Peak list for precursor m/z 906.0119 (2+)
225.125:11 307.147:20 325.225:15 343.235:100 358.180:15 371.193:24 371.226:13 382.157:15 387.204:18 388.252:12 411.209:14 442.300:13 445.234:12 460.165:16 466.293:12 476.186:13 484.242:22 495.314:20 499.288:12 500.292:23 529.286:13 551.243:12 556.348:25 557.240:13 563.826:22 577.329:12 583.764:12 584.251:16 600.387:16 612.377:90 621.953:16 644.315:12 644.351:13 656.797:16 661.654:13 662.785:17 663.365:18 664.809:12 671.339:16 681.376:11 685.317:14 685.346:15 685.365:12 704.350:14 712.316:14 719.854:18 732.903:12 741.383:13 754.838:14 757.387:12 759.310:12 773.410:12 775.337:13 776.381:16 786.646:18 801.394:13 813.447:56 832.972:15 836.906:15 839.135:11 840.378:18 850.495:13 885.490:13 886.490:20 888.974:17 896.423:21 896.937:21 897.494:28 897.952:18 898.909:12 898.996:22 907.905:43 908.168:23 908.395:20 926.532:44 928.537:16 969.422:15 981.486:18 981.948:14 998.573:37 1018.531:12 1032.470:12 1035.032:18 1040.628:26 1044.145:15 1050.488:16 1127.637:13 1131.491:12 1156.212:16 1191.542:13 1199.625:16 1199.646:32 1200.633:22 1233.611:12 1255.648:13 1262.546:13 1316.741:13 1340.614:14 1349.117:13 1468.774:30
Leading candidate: KLEQLC(+57.02)IIQENVPVK
How sure: confident, 99%
Modified residues: carbamidomethylation on C6
Bonds covered: 10 of 14
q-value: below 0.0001
Marked peaks: y3-H2O at 325.225, y3 at 343.235, internal LEQ at 371.193, b3 at 371.226, internal LC(+57.02)I at 387.204, y4 at 442.300, b4 at 499.288, internal LC(+57.02)II at 500.292, y5 at 556.348, b9(2+) at 563.826, b5 at 612.377, b11(2+) at 685.365, y7 at 813.447, b14(2+) at 832.972, b7 at 885.490, precursor-NH3(2+) at 897.494, y8 at 926.532, b8 at 998.573, y10 at 1199.646, b10 at 1255.648, b12 at 1468.774

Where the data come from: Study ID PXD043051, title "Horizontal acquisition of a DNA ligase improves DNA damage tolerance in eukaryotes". The sample under study is from Adineta vaga. Proteins were subjected to digestion with trypsin. Spectra from timsTOF Pro.